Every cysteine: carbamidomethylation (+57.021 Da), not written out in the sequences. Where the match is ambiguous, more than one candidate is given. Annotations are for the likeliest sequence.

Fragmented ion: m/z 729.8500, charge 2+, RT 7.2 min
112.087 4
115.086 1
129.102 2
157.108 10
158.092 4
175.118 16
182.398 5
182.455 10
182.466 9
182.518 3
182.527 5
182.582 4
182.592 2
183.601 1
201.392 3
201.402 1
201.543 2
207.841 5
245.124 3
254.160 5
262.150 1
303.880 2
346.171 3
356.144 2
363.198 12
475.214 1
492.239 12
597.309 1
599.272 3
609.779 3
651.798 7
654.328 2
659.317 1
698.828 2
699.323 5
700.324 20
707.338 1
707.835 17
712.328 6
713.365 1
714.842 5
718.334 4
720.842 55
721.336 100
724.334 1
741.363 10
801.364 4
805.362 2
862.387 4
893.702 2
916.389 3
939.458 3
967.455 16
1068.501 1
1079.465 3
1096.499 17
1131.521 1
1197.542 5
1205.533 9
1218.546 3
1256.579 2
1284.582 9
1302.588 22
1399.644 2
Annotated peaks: 175.118 is y1 +R, 262.150 is y2 +S, 363.198 is y3 +T, 492.239 is y4 +E, 718.334 is y6 +PE, 805.362 is y7 +S, 862.387 is y8 +G, 1205.533 is y12, 1302.588 is y13 +P, 651.798 is y13^2, 254.160 is b2 +RP, 597.309 is b6, 654.328 is b7 +G, 741.363 is b8 +S, 967.455 is b10 +PE, 1096.499 is b11 +E, 1197.542 is b12 +T, 599.272 is b12^2, 1284.582 is b13 +S, 157.108 is y1-H2O, 158.092 is y1-NH3, 245.124 is y2-NH3, 346.171 is y3-NH3, 475.214 is y4-NH3, 700.324 is y6-H2O, 724.334 is b8-NH3, 1079.465 is b11-NH3, 713.365 is a8, 939.458 is a10, 1068.501 is a11, 1256.579 is a13, 720.842 is precursor-H2O^2, 721.336 is precursor-NH3^2, 356.144 is int. PEE, 112.087 is imm R-NH3
Top hit: RPGGTQGSPEETSR - 99%
Modifications: none
Chemical formula: C57H95N21O24
Theoretical neutral mass: 1457.6859 Da
Precursor error: -0.3 ppm
Matched intensity: 77%
Bond coverage: 9 of 13
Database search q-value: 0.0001
Protein's organism: Homo sapiens
Residues whose order the peaks leave open: G3-Q6, P9-E10

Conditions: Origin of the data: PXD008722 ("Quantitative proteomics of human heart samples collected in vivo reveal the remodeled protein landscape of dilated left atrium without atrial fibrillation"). The sample was obtained from Homo sapiens. Sample conditions: material: right atrium biopsy; clinical group: mitral valve regurgitation; fraction: 3. Proteolytic enzyme: trypsin. The instrument in this experiment was Q Exactive; ions were fragmented by HCD.